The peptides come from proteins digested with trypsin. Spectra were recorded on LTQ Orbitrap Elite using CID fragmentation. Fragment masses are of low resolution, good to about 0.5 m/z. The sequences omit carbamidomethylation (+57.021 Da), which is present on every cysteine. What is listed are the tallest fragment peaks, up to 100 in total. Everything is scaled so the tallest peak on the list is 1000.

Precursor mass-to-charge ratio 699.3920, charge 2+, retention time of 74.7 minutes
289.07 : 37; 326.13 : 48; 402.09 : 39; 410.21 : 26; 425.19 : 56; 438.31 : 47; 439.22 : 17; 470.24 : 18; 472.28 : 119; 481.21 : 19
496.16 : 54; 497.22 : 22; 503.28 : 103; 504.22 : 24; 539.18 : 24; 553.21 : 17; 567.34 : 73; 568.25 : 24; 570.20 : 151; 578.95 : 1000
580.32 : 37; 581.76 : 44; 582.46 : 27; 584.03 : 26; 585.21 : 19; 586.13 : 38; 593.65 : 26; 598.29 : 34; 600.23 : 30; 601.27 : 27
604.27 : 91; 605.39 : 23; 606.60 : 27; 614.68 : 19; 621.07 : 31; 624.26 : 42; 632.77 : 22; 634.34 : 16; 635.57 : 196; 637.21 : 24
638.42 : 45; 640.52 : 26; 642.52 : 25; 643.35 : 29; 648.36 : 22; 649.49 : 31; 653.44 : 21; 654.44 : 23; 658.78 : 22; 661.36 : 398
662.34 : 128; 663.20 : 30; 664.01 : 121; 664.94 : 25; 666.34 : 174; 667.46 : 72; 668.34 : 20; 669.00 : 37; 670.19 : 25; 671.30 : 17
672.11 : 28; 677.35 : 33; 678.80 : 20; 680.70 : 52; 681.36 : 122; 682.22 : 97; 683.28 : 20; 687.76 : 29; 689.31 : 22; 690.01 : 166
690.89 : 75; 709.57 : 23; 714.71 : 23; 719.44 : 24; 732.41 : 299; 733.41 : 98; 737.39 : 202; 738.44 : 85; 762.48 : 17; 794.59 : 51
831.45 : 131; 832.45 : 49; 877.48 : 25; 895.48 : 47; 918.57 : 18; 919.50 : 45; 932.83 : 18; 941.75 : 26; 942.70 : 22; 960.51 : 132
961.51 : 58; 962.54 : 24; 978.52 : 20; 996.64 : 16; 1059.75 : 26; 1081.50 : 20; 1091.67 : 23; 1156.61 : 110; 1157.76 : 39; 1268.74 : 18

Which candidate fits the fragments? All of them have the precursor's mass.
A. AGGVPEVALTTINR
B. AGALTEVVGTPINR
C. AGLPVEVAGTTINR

Option C, AGLPVEVAGTTINR. Count of matched b and y ions: 11 for A, 7 for B and 21 for C.

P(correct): 0.99
Peaks accounted for:
578.95	y_11++
661.36	y_6+
732.41	y_7+
737.39	b_8+
635.57	y_12++
666.34	b_7+
960.51	y_9+
831.45	y_8+
662.34	y_6+ isotope
664.01	y_13++
1156.61	y_11+
503.28	y_4+
733.41	y_7+ isotope
604.27	y_5+
738.44	b_8+ isotope
567.34	b_6+
667.46	b_7+ isotope
961.51	y_9+ isotope
832.45	y_8+ isotope
438.31	b_5+
895.48	b_10+
638.42	a_7+
1157.76	y_11+ isotope
289.07	y_2+
643.35	y_6-H2O+
410.21	a_5+
877.48	b_10-H2O+
568.25	b_6+ isotope
504.22	y_4+ isotope
719.44	b_8-H2O+
605.39	y_5+ isotope
1091.67	b_12-H2O+
648.36	b_7-H2O+
978.52	b_11-H2O+
439.22	b_5+ isotope